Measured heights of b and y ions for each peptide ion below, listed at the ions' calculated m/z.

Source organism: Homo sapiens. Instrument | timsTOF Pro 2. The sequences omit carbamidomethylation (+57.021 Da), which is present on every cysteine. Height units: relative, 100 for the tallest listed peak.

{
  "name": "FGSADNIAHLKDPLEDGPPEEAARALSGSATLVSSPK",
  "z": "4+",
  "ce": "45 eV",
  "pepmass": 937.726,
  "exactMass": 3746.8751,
  "masses": [331.1976, 418.2296, 517.2980, 573.8219, 630.3821, 635.3148, 687.3910, 705.3203, 731.4298, 740.3832, 802.4669, 862.4179, 887.4707, 889.4989, 939.4550, 946.5204, 987.9814, 1026.5004, 1033.5524, 1052.5027, 1117.0240, 1146.6365, 1152.5426, 1188.0612, 1217.6736, 1269.6222],
  "heights": [35, 61, 29, 49, 43, 46, 40, 30, 25, 36, 65, 31, 20, 22, 33, 100, 45, 42, 53, 36, 49, 28, 40, 11, 33, 21],
  "label": ["y3", "y4", "y5", "y12 2+", "y6", "b12 2+", "y14 2+", "b7", "y7", "b14 2+", "y8", "b16 2+", "y18 2+", "y9", "b18 2+", "y10", "b19 2+", "b10", "y11", "b20 2+", "b21 2+", "y12", "b22 2+", "b23 2+", "y13", "b12"]
}

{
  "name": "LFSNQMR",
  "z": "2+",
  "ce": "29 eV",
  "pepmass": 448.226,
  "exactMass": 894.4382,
  "masses": [261.1598, 306.1594, 434.2180, 548.2609, 635.2930, 721.3338, 782.3614],
  "heights": [38, 34, 19, 25, 100, 12, 54],
  "label": ["b2", "y2", "y3", "y4", "y5", "b6", "y6"]
}

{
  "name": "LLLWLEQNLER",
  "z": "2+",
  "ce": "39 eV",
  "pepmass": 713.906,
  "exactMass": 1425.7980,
  "masses": [227.1754, 304.1616, 340.2595, 417.2456, 526.3388, 531.2885, 659.3471, 788.3897, 901.4738, 1087.5531, 1200.6372, 1313.7212],
  "heights": [57, 46, 43, 25, 36, 42, 41, 100, 93, 79, 49, 24],
  "label": ["b2", "y2", "b3", "y3", "b4", "y4", "y5", "y6", "y7", "y8", "y9", "y10"]
}

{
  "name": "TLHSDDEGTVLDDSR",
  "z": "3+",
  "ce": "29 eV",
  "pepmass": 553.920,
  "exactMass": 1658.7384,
  "masses": [262.1510, 303.1481, 352.1979, 377.1779, 478.7014, 492.2049, 528.2357, 605.2889, 669.2839, 704.3574, 798.3264, 805.4050, 855.3479, 862.4265, 956.3956, 1055.4640],
  "heights": [100, 58, 62, 23, 75, 85, 48, 85, 35, 74, 16, 23, 31, 30, 54, 6],
  "label": ["y2", "y5 2+", "b3", "y3", "b9 2+", "y4", "b10 2+", "y5", "b6", "y6", "b7", "y7", "b8", "y8", "b9", "b10"]
}

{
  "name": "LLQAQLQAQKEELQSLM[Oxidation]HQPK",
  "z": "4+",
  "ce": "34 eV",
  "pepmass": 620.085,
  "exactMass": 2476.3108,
  "masses": [244.1656, 549.2922, 554.3297, 742.3823, 769.4025, 806.4116, 841.9302, 856.4346, 905.9595, 962.5015, 984.4931, 1062.0493],
  "heights": [100, 76, 55, 61, 36, 54, 7, 40, 78, 53, 45, 62],
  "label": ["y2", "y9 2+", "b5", "y12 2+", "y6", "y13 2+", "y14 2+", "y7", "y15 2+", "y16 2+", "y8", "y18 2+"]
}

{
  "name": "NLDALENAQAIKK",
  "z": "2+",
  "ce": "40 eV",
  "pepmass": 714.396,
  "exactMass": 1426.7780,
  "masses": [343.1612, 414.1983, 459.3289, 772.4676, 901.5101, 969.4636, 1014.5942, 1040.5007, 1085.6313, 1200.6583],
  "heights": [100, 93, 60, 13, 44, 67, 61, 94, 77, 27],
  "label": ["b3", "b4", "y4", "y7", "y8", "b9", "y9", "b10", "y10", "y11"]
}

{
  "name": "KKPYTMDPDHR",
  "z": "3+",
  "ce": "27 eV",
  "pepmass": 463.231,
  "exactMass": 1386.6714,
  "masses": [312.1779, 524.2576, 618.3610, 639.2845, 770.3250, 871.3727],
  "heights": [82, 100, 16, 56, 67, 80],
  "label": ["y2", "y4", "b5", "y5", "y6", "y7"]
}

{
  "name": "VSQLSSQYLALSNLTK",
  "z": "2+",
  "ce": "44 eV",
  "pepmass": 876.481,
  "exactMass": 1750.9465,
  "masses": [315.1663, 361.2445, 428.2504, 475.2875, 515.2824, 562.3195, 602.3144, 675.4036, 730.3730, 746.4407, 859.5247, 893.4363, 1006.5204, 1022.5881, 1077.5575, 1150.6466, 1190.6416, 1237.6787, 1277.6736, 1324.7107, 1437.7948],
  "heights": [7, 96, 100, 50, 88, 55, 62, 56, 35, 39, 14, 57, 25, 86, 35, 85, 30, 7, 44, 19, 36],
  "label": ["b3", "y3", "b4", "y4", "b5", "y5", "b6", "y6", "b7", "y7", "y8", "b8", "b9", "y9", "b10", "y10", "b11", "y11", "b12", "y12", "y13"]
}

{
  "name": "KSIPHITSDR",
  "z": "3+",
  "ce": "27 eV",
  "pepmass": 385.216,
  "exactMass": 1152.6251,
  "masses": [290.1459, 364.6879, 377.1779, 413.2143, 426.2711, 478.2256, 563.3300, 591.3097, 728.3686, 825.4213],
  "heights": [11, 23, 12, 16, 13, 100, 15, 62, 29, 2],
  "label": ["y2", "y6 2+", "y3", "y7 2+", "b4", "y4", "b5", "y5", "y6", "y7"]
}

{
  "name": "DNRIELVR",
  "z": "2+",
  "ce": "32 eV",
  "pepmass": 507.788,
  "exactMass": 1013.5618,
  "masses": [386.1783, 387.2714, 499.2623, 516.3140, 628.3049, 629.3981, 741.3890, 840.4574],
  "heights": [37, 81, 97, 92, 74, 80, 100, 85],
  "label": ["b3", "y3", "b4", "y4", "b5", "y5", "b6", "b7"]
}